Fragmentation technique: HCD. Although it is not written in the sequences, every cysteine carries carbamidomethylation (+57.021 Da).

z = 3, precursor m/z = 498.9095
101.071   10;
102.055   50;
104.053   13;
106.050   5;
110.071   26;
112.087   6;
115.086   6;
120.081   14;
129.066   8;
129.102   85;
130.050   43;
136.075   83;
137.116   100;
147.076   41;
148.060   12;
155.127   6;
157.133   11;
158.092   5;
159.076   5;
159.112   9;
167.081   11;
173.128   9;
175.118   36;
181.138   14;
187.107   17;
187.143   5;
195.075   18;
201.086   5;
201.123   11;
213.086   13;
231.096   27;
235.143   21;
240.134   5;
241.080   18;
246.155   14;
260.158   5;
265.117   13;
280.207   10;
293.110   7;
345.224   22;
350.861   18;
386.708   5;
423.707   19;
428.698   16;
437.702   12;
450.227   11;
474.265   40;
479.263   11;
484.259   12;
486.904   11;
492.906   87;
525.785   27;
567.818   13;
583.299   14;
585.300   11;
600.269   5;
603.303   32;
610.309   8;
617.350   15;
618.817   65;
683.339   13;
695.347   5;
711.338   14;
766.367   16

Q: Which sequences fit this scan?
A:
1. EEADRKYEEVAR (confidence 0.99)

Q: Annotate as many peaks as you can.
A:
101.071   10 none;
102.055   50 a1;
104.053   13 none;
106.050   5 none;
110.071   26 none;
112.087   6 Imm-R-NH3;
115.086   6 none;
120.081   14 none;
129.066   8 none;
129.102   85 none;
130.050   43 none;
136.075   83 Imm-Y;
137.116   100 none;
147.076   41 none;
148.060   12 none;
155.127   6 none;
157.133   11 none;
158.092   5 y1-NH3;
159.076   5 none;
159.112   9 none;
167.081   11 none;
173.128   9 none;
175.118   36 y1;
181.138   14 none;
187.107   17 none;
187.143   5 none;
195.075   18 none;
201.086   5 int(EA);
201.123   11 none;
213.086   13 none;
231.096   27 a2;
235.143   21 none;
240.134   5 none;
241.080   18 b2-H2O;
246.155   14 y2;
260.158   5 none;
265.117   13 int(YE-CO);
280.207   10 none;
293.110   7 int(YE);
345.224   22 y3;
350.861   18 none;
386.708   5 none;
423.707   19 none;
428.698   16 none;
437.702   12 b7-H2O^2;
450.227   11 none;
474.265   40 y4;
479.263   11 none;
484.259   12 none;
486.904   11 none;
492.906   87 precursor-H2O^3;
525.785   27 y8^2;
567.818   13 none;
583.299   14 y9^2;
585.300   11 y5-H2O;
600.269   5 none;
603.303   32 y5;
610.309   8 y10-NH3^2;
617.350   15 none;
618.817   65 y10^2;
683.339   13 y11^2;
695.347   5 none;
711.338   14 b6-H2O;
766.367   16 y6

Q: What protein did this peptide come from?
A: Tropomyosin alpha-3 chain (TPM3, P06753), residues 157 to 168; number of other genes with the same peptide: 1.

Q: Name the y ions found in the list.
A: y1, y2, y3, y4, y5, y6, y8, y9, y10 and y11.

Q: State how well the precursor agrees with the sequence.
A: The theoretical value, m/z 498.9110, yields a relative error of -2.9 ppm.

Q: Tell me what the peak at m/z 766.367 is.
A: The peak at m/z 766.367 is assigned to y6, which represents the last 6 residues (YEEVAR), charge 1+.